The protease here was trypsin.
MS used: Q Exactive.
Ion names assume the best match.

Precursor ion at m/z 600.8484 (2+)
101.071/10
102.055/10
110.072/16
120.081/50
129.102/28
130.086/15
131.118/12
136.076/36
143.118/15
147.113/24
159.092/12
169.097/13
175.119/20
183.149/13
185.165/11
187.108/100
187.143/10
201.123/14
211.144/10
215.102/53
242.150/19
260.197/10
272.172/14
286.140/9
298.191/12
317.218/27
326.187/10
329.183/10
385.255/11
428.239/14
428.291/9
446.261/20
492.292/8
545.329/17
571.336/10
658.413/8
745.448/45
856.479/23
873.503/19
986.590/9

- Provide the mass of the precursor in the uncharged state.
  With 1.00728 as the proton mass, (m/z − 1.00728) × 2 = 1199.682 Da.

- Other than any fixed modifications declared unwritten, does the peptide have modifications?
  None.

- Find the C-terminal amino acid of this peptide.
  K = lysine.

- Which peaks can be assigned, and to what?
  147.113 y1
260.197 y2
317.218 y3
446.261 y4
545.329 y5
658.413 y6
745.448 y7
873.503 y8
986.590 y9
215.102 b2
129.102 y1-H2O
130.086 y1-NH3
856.479 y8-NH3
187.108 a2
201.123 internal-SL
242.150 internal-IQ
286.140 internal-VEG
329.183 internal-IQS
101.071 immonium Q
102.055 immonium E

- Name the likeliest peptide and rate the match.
  DVIQSLVEGLK - 99%

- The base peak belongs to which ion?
  The annotation at m/z 187.108 is a2, which stands for the first 2 residues (DV), charge 1+, minus CO.

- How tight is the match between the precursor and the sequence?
  The expected m/z is 600.8454, making the error +5.1 ppm.

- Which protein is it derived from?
  Putative cryptochrome DASH, mitochondrial (cry, Q7SI68), residues 111 to 121.